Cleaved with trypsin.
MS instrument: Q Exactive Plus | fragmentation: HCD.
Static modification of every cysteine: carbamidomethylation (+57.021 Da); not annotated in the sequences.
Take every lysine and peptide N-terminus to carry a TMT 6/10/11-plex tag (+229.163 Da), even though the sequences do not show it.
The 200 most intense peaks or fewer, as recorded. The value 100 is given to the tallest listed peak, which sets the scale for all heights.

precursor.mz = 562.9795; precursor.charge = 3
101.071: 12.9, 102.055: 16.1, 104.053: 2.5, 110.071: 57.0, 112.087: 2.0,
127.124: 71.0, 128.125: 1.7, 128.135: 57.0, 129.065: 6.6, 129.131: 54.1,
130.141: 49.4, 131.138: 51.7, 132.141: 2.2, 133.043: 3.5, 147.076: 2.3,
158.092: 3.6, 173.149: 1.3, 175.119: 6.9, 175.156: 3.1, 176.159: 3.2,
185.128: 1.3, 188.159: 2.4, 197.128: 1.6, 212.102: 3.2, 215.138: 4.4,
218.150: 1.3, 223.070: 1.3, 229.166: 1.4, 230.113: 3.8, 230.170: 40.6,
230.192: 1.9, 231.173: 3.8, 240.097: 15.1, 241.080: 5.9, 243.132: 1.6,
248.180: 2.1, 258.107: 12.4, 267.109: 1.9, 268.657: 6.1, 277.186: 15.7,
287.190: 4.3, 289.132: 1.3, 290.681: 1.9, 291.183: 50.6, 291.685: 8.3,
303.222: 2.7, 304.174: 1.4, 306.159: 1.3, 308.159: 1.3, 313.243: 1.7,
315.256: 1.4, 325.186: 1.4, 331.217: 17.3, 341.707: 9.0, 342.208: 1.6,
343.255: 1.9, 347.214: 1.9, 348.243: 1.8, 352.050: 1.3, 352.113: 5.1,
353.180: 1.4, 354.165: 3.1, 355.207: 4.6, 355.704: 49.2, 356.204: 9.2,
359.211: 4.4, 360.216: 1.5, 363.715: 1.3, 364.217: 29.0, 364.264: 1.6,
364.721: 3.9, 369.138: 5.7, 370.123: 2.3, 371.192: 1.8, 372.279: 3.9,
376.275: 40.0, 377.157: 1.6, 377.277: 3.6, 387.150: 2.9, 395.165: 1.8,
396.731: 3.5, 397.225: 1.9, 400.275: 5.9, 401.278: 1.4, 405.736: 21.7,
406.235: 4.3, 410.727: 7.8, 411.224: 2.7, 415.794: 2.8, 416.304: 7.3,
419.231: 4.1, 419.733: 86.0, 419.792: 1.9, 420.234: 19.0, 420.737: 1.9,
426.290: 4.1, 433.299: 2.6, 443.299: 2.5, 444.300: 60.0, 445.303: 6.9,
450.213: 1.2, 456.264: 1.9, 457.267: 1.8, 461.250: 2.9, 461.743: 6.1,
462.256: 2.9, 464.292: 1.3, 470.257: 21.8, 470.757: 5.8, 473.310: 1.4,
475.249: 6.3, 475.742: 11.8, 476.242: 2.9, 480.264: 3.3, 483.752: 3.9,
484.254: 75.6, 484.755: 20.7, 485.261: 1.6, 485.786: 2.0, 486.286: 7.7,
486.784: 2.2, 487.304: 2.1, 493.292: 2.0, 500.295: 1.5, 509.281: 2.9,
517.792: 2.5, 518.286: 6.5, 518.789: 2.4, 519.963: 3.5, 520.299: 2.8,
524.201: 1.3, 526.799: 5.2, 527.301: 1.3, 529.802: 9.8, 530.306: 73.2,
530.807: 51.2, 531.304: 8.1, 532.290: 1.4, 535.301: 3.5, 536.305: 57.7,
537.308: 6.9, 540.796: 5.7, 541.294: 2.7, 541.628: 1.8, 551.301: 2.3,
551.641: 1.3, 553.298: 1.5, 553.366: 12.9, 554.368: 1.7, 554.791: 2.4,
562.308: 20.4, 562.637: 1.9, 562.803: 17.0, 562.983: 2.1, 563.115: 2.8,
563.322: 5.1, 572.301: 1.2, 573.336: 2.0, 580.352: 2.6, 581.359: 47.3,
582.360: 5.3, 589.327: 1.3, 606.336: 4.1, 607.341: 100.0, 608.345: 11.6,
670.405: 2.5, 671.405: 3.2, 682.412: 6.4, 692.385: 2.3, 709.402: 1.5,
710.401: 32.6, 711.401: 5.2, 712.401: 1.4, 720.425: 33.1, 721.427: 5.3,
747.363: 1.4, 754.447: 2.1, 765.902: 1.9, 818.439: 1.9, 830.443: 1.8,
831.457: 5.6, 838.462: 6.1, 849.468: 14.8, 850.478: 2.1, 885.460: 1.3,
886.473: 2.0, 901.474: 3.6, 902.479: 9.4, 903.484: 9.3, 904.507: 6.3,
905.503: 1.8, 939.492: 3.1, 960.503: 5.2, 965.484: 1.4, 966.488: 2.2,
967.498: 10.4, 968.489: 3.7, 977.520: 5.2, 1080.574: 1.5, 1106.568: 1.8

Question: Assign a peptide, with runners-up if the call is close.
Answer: TLHEQEIACK (99%)

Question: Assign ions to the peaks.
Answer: 101.07 -> immonium Q, 102.06 -> immonium E, 110.07 -> immonium H, 127.12 -> reporter, 128.13 -> reporter, 128.14 -> reporter, 129.13 -> reporter, 130.14 -> reporter, 131.14 -> reporter, 132.14 -> reporter M+1, 133.04 -> immonium C(cam), 185.13 -> internal IA, 215.14 -> internal EI-CO, 230.11 -> internal EQ-CO, 230.17 -> tag ion, 231.17 -> tag ion M+1, 240.10 -> internal EQ-H2O, 243.13 -> internal EI, 258.11 -> internal EQ, 267.11 -> internal HE, 268.66 -> y2^2, 291.18 -> b3^2, 291.69 -> b3^2 M+1, 303.22 -> a1, 304.17 -> y3^2, 331.22 -> b1, 353.18 -> internal QEI-H2O, 355.70 -> b4^2, 356.20 -> b4^2 M+1, 369.14 -> internal EQE-H2O, 371.19 -> internal QEI, 376.28 -> y1, 377.16 -> internal HEQ-H2O, 377.28 -> y1 M+1, 387.15 -> internal EQE, 395.17 -> internal HEQ, 410.73 -> b5-H2O^2, 411.22 -> b5-H2O^2 M+1, 416.30 -> a2, 419.73 -> b5^2, 420.23 -> b5^2 M+1, 420.74 -> b5^2 M+2, 426.29 -> b2-H2O, 444.30 -> b2, 445.30 -> b2 M+1, 475.25 -> b6-H2O^2, 475.74 -> b6-NH3^2, 476.24 -> b6-NH3^2 M+1, 480.26 -> y6-H2O^2, 484.25 -> b6^2, 484.76 -> b6^2 M+1, 485.26 -> b6^2 M+2, 536.31 -> y2, 537.31 -> y2 M+1, 540.80 -> b7^2, 541.29 -> b7^2 M+1, 553.37 -> a3, 554.37 -> a3 M+1, 581.36 -> b3, 582.36 -> b3 M+1, 589.33 -> y3-H2O, 607.34 -> y3, 608.35 -> y3 M+1, 692.39 -> b4-H2O, 710.40 -> b4, 711.40 -> b4 M+1, 712.40 -> b4 M+2, 720.43 -> y4, 721.43 -> y4 M+1, 831.46 -> y5-H2O, 838.46 -> b5, 849.47 -> y5, 850.48 -> y5 M+1, 960.50 -> y6-NH3, 967.50 -> b6, 977.52 -> y6, 1106.57 -> y7